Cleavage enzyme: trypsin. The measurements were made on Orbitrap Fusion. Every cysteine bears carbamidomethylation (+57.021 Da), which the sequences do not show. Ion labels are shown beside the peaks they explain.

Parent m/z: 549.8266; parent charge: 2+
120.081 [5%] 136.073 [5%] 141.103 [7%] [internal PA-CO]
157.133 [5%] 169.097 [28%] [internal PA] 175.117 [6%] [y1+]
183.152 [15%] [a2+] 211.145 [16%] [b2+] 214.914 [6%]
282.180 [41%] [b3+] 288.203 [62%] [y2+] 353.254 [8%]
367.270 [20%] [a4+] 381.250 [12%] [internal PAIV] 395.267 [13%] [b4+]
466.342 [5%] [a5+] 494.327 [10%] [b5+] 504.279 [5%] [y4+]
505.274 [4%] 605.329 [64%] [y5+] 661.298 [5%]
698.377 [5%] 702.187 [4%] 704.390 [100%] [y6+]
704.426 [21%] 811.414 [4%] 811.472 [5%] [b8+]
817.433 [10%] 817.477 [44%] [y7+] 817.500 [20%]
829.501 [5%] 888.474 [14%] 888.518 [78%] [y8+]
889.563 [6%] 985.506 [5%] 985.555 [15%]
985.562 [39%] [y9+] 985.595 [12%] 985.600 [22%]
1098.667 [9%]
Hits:
#1 LPAIVTTDLR [99%]
Modified residues: none
Molecular formula: C49H87N13O15
Mass error: -5.3 ppm
Explained intensity: 75%